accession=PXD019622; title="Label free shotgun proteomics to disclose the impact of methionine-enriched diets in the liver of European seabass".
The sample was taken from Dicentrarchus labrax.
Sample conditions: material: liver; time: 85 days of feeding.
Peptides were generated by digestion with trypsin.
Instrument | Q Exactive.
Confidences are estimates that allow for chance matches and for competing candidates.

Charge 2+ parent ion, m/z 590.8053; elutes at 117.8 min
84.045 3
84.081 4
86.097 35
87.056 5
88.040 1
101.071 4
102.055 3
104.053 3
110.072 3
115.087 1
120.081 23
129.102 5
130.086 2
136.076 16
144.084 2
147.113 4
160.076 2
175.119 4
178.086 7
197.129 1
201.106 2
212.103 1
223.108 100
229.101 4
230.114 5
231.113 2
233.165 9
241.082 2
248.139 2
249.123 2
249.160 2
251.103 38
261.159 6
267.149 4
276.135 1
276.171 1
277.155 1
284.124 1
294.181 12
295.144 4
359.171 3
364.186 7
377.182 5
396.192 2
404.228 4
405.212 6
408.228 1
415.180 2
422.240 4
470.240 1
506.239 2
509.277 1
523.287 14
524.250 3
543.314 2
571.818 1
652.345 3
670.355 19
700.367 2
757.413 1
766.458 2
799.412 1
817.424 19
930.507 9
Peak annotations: y1 +K at 147.113, y2 +F at 294.181, y3 +Q at 422.240, y4 +T at 523.287, y5 +F at 670.355, y6 +F at 817.424, y7 +L at 930.507, b2 +SY at 251.103, b3 +L at 364.186, y1-H2O at 129.102, y1-NH3 at 130.086, y2-H2O at 276.171, y2-NH3 at 277.155, y3-H2O at 404.228, y3-NH3 at 405.212, y5-H2O at 652.345, y6-H2O at 799.412, a2 at 223.108, TQ-H2O internal at 212.103, TQ internal at 230.114, FT-H2O internal at 231.113, LF-CO internal at 233.165, QF-CO internal at 248.139, FT internal at 249.123, LF internal at 261.159, FF-CO internal at 267.149, QF internal at 276.135, FF internal at 295.144, FTQ-H2O internal at 359.171, FTQ internal at 377.182, FFT internal at 396.192, LFF internal at 408.228, LFFT internal at 509.277, FFTQ internal at 524.250, imm(Q-NH3) at 84.045, imm(K-NH3) at 84.081, imm(L/I) at 86.097, imm(Q) at 101.071, imm(F) at 120.081, imm(Y) at 136.076
ID: SYLFFTQFK [0.99]
Mods: none; Molecular formula: C60H81N11O14; Monoisotopic mass: 1179.5964 Da; Share of listed intensity explained: 87%; Backbone bonds with an ion: 7 of 8; Source protein: Myeloid-derived growth factor (mydgf, A0A8C4HGZ6); Residues: 92-100; Taxon: Dicentrarchus labrax